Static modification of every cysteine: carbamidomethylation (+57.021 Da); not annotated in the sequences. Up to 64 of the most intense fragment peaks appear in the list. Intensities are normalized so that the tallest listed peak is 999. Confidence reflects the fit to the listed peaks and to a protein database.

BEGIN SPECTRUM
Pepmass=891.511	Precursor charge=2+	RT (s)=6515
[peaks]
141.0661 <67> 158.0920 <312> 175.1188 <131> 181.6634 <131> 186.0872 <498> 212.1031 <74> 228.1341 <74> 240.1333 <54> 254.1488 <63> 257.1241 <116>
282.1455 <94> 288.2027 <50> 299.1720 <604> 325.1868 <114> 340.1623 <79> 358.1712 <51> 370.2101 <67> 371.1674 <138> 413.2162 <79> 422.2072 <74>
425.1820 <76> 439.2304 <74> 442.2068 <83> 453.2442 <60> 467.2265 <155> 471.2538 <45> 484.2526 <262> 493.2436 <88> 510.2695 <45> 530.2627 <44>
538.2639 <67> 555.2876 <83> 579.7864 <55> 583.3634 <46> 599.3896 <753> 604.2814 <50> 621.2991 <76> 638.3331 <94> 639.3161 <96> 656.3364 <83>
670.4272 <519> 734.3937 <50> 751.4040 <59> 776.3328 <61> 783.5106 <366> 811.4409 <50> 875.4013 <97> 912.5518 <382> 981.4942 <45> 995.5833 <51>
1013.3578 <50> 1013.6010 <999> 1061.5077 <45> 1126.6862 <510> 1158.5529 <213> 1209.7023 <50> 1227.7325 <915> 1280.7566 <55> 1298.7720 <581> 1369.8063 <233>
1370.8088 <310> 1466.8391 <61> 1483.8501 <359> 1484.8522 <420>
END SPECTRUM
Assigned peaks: 175.1188 y1+, 288.2027 y2+, 599.3896 y5+, 670.4272 y6+, 783.5106 y7+, 912.5518 y8+, 1013.6010 y9+, 1126.6862 y10+, 1227.7325 y11+, 1298.7720 y12+, 1369.8063 y13+, 1483.8501 y14+, 186.0872 b2+, 299.1720 b3+, 413.2162 b4+, 484.2526 b5+, 555.2876 b6+, 656.3364 b7+, 995.5833 y9-H2O+, 1280.7566 y12-H2O+, 282.1455 b3-NH3+, 467.2265 b5-NH3+, 538.2639 b6-NH3+, 638.3331 b7-H2O+, 639.3161 b7-NH3+, 751.4040 b8-H2O+, 981.4942 b10-H2O+, 158.0920 a2+, 228.1341 internal IN, 257.1241 internal NAA, 358.1712 internal NAAT, 370.2101 internal AINA, 1370.8088 y13+ iso1, 1484.8522 y14+ iso1
Leading candidate: NAINAATLTELAPTLLR
Match confidence: almost certain, 99%
Modifications: none; Theoretical neutral mass: 1781.0047 Da; Matched intensity: 81%; Bonds covered: 13 of 16; Organism: Mycobacterium tuberculosis; Precursor neutral mass: 1781.007 Da

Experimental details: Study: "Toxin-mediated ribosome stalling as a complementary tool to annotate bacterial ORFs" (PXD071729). The biological material was derived from Mycobacterium tuberculosis H37Rv. The protease used was trypsin. Measurements were performed with Orbitrap Eclipse as the instrument.